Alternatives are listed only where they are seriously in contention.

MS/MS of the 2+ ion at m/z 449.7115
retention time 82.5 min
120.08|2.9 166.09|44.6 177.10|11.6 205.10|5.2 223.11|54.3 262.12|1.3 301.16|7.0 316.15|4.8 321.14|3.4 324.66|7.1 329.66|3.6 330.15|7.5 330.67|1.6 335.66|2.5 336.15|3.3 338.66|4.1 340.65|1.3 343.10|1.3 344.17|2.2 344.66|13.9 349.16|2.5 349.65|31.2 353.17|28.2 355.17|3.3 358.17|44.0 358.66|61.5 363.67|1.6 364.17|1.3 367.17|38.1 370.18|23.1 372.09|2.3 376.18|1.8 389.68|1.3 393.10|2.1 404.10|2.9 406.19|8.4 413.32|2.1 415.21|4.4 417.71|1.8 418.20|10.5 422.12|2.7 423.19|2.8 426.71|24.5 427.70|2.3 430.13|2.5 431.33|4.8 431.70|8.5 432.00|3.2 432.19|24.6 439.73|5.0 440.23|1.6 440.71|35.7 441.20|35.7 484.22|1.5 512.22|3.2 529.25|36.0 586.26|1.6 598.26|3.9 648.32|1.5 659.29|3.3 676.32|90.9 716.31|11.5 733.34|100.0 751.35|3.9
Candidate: SGRGGNFGF
How sure: very high, 99%
Could also be: none
Molecular formula: C39H55N13O12 | Calculated mass: 897.4093 Da | Precursor mass error: -1.0 ppm | Backbone bonds with an ion: 5 of 8 | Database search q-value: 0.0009 | Source protein: Heterogeneous nuclear ribonucleoproteins A2/B1 (HNRNPA2B1, P22626) | Position in protein: 201-209 | Measured neutral mass: 897.408 Da | Order taken from the database: S1-R3
Matched peaks: 120.08 = imm F, 166.09 = y1, 205.10 = y2-H2O, 223.11 = y2, 262.12 = internal NF, 301.16 = b3, 329.66 = b7-H2O++, 330.15 = b7-NH3++, 338.66 = b7++, 358.17 = b8-H2O++, 358.66 = b8-NH3++, 367.17 = b8++, 370.18 = y3, 415.21 = b5, 440.71 = precursor-H2O++, 441.20 = precursor-NH3++, 484.22 = y4, 512.22 = b6-NH3, 529.25 = b6, 598.26 = y6, 648.32 = a7, 659.29 = b7-NH3, 676.32 = b7, 716.31 = b8-NH3, 733.34 = b8

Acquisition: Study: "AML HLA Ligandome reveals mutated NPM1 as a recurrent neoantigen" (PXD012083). Organism of origin: Homo sapiens. Sample conditions: material: peripheral blood mononuclear cells; clinical group: acute myeloid leukemia; extract: HLA-bound peptides (immunoprecipitation). No enzymatic digestion preceded the measurement of these peptides. Fragmentation was carried out by CID.